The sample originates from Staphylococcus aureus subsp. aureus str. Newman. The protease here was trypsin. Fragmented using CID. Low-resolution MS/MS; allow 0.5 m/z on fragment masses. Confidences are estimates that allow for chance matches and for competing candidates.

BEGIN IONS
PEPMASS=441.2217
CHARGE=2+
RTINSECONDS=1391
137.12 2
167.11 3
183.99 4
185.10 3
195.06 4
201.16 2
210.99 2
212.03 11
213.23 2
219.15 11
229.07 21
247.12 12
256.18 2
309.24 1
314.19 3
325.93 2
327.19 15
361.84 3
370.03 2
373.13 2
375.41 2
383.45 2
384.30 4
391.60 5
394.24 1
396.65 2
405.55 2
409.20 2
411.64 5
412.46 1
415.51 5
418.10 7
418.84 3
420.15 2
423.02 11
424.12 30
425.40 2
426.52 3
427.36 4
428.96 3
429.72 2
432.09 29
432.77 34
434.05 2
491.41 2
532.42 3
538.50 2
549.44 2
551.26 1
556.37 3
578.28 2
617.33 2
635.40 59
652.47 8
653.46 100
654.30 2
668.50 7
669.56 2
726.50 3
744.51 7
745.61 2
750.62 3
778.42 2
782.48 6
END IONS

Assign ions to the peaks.
314.19 y(2) +ER(+10.01), 427.36 y(3) +L, 556.37 y(4) +E, 653.46 y(5) +P, 327.19 y(5) 2+, 229.07 b(2) +NN, 167.11 y(1)-H2O, 210.99 b(2)-H2O, 212.03 b(2)-NH3, 432.09 prec-H2O 2+, 654.30 y(5) iso1

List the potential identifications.
NNPELER(+10.01) (very strong, 99%)